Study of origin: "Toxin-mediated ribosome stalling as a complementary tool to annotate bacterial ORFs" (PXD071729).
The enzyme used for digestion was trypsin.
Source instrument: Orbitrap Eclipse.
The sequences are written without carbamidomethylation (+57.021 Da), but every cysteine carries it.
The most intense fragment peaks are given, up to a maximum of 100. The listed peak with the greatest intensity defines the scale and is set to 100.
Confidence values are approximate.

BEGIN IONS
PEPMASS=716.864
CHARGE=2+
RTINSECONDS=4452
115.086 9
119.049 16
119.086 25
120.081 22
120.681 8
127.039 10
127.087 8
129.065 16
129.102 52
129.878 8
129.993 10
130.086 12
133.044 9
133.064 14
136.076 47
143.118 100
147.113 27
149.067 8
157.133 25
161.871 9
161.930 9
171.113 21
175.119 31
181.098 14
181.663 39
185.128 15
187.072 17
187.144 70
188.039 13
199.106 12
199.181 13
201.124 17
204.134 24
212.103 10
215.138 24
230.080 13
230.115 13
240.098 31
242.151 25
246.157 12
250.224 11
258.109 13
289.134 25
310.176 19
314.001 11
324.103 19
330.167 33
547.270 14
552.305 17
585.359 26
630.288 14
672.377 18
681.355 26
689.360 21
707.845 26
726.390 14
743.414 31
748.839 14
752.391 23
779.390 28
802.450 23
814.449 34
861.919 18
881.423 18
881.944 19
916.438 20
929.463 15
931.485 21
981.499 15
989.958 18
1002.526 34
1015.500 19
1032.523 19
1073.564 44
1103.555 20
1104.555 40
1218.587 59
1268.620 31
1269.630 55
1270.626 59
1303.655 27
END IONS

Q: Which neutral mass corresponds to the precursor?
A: In daltons, 1431.713, from (m/z − 1.00728) × 2.

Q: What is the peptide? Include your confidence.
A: TLDAW(diox)AANLQAAR (confidence 0.90)

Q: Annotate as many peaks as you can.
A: {"187.14": "a(2)", "1218.59": "y(11)", "814.45": "y(8)", "330.17": "b(3)", "743.41": "y(7)", "175.12": "y(1)", "707.85": "p-H2O 2+", "215.14": "b(2)", "1103.56": "y(10)", "1015.50": "y(9)-NH3", "1032.52": "y(9)", "672.38": "y(6)", "726.39": "y(7)-NH3", "246.16": "y(2)"}

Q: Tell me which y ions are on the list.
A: y1, y2, y6, y7, y8, y9, y10 and y11.

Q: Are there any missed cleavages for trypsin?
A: No.

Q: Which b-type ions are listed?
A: b2 and b3.